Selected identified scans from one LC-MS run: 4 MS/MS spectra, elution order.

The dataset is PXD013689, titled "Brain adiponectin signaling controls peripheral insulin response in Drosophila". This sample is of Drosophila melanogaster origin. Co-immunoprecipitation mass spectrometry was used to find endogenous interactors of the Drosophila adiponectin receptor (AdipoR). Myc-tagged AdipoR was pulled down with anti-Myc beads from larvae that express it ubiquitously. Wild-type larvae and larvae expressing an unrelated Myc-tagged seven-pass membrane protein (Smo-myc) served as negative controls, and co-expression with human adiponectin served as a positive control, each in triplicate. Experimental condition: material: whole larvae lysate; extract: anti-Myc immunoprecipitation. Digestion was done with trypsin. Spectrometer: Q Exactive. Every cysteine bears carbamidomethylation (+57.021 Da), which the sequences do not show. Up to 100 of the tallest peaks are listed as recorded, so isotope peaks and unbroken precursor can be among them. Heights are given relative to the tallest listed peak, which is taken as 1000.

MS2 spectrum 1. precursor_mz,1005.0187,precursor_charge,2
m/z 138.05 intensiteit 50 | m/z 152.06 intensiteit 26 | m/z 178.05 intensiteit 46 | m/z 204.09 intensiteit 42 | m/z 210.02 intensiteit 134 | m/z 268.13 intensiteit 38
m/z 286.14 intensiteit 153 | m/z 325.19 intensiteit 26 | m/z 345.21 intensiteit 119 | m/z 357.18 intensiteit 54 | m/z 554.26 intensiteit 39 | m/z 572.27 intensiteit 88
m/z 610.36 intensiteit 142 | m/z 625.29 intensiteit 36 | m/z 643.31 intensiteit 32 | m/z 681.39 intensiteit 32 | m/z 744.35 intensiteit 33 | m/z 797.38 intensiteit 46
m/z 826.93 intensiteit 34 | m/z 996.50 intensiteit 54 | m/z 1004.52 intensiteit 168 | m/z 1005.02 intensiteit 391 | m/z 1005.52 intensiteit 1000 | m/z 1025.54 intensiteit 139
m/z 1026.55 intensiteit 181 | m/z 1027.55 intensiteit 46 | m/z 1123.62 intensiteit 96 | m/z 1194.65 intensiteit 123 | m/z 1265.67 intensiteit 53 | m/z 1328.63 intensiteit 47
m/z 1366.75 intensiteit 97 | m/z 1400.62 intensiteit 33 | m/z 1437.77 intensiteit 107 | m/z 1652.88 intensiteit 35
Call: (ac)-ATAANTATAAGAAKDAPPAPTK [90%]
Modified residues: acetylation on the N-terminus | Precursor error: +0.2 ppm | Explained intensity: 49% | Organism: Drosophila melanogaster
Peak annotations: 1005.02 is p²⁺ | 286.14 is b3 | 610.36 is y6 | 1194.65 is y13 | 345.21 is y3 | 1437.77 is y16 | 1366.75 is y15 | 1123.62 is y12 | 572.27 is b6 | 996.50 is p-NH3²⁺ | 357.18 is b4 | 1265.67 is y14 | 1328.63 is b15 | 797.38 is b9-H2O | 554.26 is b6-H2O | 268.13 is b3-H2O | 625.29 is b7-H2O | 1652.88 is y18 | 826.93 is y18²⁺ | 744.35 is b8 | 681.39 is y7 | 643.31 is b7

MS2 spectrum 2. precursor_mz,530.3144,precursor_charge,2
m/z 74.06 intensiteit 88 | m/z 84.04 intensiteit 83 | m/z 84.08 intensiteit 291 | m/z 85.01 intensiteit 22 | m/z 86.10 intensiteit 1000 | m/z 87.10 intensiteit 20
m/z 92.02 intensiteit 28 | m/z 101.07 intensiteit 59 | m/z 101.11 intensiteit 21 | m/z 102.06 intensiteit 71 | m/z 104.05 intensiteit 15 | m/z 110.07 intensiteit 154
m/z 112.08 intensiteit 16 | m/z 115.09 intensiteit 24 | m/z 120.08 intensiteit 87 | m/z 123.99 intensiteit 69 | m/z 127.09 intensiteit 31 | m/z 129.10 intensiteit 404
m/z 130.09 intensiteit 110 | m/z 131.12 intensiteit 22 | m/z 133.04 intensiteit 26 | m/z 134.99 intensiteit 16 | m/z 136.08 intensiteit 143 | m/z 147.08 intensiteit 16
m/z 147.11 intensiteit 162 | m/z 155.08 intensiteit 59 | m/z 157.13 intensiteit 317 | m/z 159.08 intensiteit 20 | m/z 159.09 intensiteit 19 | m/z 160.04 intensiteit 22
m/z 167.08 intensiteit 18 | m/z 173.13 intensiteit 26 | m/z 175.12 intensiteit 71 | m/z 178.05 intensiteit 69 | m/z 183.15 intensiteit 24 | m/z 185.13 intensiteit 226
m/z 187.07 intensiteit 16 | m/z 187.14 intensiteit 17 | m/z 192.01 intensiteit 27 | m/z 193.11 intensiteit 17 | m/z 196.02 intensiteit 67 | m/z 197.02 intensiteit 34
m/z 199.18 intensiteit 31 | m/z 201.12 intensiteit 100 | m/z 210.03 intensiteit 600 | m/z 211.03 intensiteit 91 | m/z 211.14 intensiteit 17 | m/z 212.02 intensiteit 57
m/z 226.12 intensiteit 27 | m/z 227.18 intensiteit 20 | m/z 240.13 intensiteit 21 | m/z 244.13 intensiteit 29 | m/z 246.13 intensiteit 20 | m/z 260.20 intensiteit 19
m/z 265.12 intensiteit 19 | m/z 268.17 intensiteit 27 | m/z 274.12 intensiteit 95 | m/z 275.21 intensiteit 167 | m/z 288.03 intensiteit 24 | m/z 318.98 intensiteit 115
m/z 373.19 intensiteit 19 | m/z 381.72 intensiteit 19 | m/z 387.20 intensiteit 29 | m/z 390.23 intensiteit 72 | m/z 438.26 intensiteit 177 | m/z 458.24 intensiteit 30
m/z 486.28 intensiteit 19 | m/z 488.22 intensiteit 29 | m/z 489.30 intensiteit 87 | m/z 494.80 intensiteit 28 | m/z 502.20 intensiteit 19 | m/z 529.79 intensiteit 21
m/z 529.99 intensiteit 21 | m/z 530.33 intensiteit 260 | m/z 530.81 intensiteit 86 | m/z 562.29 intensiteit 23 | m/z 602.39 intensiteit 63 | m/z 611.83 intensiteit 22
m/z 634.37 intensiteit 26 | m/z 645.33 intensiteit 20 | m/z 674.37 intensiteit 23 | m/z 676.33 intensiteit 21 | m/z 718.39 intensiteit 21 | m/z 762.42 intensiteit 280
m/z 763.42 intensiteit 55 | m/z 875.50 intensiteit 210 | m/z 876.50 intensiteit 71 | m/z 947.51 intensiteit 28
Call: ALICLVDKK [99%]
Modified residues: only the fixed ones | Precursor error: -1.5 ppm | Explained intensity: 55% | Organism: Drosophila melanogaster
Peak annotations: 86.10 is imm L/I | 129.10 is y1-H2O | 157.13 is a2 | 84.08 is imm K-NH3 | 762.42 is y6 | 185.13 is b2 | 875.50 is y7 | 438.26 is y7²⁺ | 275.21 is y2 | 147.11 is y1 | 130.09 is y1-NH3 | 274.12 is int. IC | 489.30 is y4 | 390.23 is y3 | 602.39 is y5 | 763.42 is y6+i | 199.18 is int. LI-CO | 244.13 is int. DK | 488.22 is int. CLVD | 494.80 is y8²⁺ | 133.04 is imm C(cam) | 101.11 is imm K | 87.10 is imm L/I+i | 246.13 is int. IC-CO | 227.18 is int. LI | 486.28 is y8-NH3²⁺ | 373.19 is int. CLV | 381.72 is y6²⁺

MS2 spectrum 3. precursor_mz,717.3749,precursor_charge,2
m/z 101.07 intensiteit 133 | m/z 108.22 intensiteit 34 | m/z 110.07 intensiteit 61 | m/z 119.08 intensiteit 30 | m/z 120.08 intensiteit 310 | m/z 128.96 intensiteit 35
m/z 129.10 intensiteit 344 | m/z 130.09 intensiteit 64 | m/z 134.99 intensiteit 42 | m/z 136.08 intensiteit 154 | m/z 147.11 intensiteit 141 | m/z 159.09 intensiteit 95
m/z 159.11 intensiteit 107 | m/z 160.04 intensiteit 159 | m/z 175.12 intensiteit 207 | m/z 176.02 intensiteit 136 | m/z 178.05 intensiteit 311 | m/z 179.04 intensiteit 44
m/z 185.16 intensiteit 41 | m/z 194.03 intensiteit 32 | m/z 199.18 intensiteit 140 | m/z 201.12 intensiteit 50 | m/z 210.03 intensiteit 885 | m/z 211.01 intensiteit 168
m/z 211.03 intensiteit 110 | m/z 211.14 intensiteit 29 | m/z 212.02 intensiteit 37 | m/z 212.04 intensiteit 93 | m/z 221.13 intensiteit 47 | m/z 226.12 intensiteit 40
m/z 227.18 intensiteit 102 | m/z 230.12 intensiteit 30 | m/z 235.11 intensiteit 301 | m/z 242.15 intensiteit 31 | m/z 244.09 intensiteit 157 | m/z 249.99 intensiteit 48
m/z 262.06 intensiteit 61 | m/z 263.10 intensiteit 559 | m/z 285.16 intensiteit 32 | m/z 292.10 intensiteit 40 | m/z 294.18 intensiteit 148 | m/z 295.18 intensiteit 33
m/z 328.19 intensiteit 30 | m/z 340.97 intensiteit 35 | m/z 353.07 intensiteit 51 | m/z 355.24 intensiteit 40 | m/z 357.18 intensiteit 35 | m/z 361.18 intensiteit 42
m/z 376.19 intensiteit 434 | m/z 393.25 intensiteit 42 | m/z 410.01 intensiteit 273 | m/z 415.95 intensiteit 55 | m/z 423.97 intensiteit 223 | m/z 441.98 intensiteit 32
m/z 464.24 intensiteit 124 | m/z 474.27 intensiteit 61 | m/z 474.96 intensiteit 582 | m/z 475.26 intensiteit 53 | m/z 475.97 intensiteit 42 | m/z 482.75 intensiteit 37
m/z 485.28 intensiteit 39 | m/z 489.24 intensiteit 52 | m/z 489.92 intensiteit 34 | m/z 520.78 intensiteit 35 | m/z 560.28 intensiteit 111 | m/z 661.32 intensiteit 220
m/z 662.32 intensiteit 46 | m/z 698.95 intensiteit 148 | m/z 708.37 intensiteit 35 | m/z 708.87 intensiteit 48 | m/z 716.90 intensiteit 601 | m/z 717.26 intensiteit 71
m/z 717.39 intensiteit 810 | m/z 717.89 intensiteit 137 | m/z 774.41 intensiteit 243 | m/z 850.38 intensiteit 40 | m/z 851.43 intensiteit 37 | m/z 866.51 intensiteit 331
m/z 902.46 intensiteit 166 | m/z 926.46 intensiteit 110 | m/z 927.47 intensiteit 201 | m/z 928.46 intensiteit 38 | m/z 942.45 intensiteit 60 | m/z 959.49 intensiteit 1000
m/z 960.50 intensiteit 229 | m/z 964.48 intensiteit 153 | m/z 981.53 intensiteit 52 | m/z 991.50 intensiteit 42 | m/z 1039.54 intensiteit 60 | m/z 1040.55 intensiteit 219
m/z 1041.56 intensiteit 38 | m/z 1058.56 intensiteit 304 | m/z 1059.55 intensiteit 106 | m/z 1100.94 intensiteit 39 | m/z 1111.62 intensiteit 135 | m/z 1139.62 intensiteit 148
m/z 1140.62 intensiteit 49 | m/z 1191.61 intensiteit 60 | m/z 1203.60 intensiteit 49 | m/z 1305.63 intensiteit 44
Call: DFLVGQLTAQADR [99%]
Modified residues: none | Precursor error: +2.9 ppm | Explained intensity: 34% | Organism: Drosophila melanogaster
Peak annotations: 959.49 is y9 | 263.10 is b2 | 376.19 is b3 | 120.08 is imm F | 1058.56 is y10 | 235.11 is a2 | 774.41 is y7 | 960.50 is y9+i | 661.32 is y6 | 1040.55 is y10-H2O | 175.12 is y1 | 902.46 is y8 | 101.07 is imm Q | 560.28 is y5 | 942.45 is y9-NH3 | 475.26 is b4 | 489.24 is y4 | 708.87 is p-H2O²⁺+i | 662.32 is y6+i | 361.18 is y3 | 708.37 is p-H2O²⁺ | 520.78 is y10-H2O²⁺ | 285.16 is int. VGQ

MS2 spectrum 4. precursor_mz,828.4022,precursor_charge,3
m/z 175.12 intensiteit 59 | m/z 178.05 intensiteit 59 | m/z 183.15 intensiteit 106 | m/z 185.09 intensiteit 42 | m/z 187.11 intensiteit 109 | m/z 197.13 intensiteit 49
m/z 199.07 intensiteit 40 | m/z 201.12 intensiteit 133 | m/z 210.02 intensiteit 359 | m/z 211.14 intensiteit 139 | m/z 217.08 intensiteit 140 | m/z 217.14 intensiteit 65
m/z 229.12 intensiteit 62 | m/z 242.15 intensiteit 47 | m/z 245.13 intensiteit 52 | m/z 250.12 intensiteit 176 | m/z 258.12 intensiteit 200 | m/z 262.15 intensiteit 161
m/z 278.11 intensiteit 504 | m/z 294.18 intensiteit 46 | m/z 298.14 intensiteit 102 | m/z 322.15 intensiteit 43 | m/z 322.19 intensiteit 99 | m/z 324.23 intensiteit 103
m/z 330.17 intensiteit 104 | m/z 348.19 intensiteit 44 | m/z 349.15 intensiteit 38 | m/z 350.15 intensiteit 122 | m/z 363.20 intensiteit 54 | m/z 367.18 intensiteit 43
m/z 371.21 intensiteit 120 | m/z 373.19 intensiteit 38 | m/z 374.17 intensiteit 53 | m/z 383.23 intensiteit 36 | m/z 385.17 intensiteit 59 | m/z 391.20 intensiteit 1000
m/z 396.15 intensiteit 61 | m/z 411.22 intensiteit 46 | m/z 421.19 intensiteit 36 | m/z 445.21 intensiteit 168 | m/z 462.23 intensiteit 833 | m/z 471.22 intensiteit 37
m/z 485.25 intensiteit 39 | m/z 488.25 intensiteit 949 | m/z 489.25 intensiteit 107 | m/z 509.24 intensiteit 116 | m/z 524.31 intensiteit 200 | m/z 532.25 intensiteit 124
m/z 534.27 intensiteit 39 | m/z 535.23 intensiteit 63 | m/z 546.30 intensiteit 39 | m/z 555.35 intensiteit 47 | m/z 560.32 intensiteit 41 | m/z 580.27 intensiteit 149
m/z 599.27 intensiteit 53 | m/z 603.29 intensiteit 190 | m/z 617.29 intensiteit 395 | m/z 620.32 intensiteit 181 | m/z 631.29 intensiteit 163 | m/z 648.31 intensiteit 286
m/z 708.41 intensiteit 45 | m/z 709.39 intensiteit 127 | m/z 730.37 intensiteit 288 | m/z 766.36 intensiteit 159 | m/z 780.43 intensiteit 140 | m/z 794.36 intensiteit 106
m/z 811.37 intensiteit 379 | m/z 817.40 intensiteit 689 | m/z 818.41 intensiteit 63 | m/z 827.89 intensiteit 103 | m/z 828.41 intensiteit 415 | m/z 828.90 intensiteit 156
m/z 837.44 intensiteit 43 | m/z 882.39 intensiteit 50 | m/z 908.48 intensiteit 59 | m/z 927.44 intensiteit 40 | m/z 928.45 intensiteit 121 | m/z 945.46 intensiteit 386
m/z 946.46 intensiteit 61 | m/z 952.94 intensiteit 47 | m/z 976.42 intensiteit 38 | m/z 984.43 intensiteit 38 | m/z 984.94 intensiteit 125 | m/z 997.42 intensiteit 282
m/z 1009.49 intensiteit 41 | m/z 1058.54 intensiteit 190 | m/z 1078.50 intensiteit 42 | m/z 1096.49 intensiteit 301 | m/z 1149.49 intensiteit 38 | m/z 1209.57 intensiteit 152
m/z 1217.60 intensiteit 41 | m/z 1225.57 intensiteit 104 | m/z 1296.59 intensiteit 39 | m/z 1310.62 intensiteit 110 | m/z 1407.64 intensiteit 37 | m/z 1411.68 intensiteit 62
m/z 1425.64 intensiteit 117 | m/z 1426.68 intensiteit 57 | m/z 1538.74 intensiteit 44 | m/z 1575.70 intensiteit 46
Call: AEPLLGGAAGAADDSELQSLEPESR [99%]
Modified residues: none | Precursor error: +1.0 ppm | Explained intensity: 50%
Peak annotations: 391.20 is y3 | 488.25 is y4 | 817.40 is y7 | 828.41 is p³⁺ | 617.29 is y5 | 945.46 is y8 | 730.37 is y6 | 524.31 is b5 | 1058.54 is y9 | 262.15 is y2 | 1209.57 is b14 | 217.08 is int. SE | 780.43 is b9 | 211.14 is int. PL | 201.12 is int. SL | 709.39 is b8 | 928.45 is y8-NH3 | 1425.64 is b16 | 489.25 is y4+i | 183.15 is int. PL-CO | 330.17 is int. SEL | 324.23 is int. PLL | 298.14 is b3 | 818.41 is y7+i | 946.46 is y8+i | 175.12 is y1 | 908.48 is b11 | 374.17 is y3-NH3 | 599.27 is y5-H2O | 242.15 is int. LQ | 1575.70 is y14 | 411.22 is b4 | 1538.74 is b17 | 837.44 is b10 | 199.07 is int. SE-H2O | 927.44 is y8-H2O | 1296.59 is b15 | 373.19 is y3-H2O | 471.22 is y4-NH3 | 1407.64 is b16-H2O | 383.23 is a4